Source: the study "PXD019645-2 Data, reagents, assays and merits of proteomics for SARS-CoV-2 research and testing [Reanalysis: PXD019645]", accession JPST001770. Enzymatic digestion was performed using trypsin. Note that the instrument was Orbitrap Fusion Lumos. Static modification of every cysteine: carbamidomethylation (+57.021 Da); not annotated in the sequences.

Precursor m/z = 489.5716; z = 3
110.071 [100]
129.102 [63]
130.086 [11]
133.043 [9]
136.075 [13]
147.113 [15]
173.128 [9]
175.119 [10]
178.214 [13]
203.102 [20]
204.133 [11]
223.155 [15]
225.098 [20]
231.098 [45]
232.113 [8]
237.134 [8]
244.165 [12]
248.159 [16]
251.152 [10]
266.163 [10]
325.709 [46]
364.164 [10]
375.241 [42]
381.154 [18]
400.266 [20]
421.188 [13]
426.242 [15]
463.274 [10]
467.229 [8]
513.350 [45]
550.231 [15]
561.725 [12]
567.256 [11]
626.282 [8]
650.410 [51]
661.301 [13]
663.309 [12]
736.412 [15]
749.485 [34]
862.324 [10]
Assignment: KQHICHIEGCGK 0.99
Mods: only the fixed ones; Theoretical neutral mass: 1465.6918 Da; Precursor error: +0.8 ppm; Explained intensity: 33%; Observed mass: 1465.693 Da
Identified fragments:
110.07 immonium H
129.10 y1-H2O
130.09 y1-NH3
133.04 immonium C(cam)
147.11 y1
204.13 y2
364.16 y3
421.19 y4
550.23 y5
661.30 y11-NH3²⁺
663.31 y6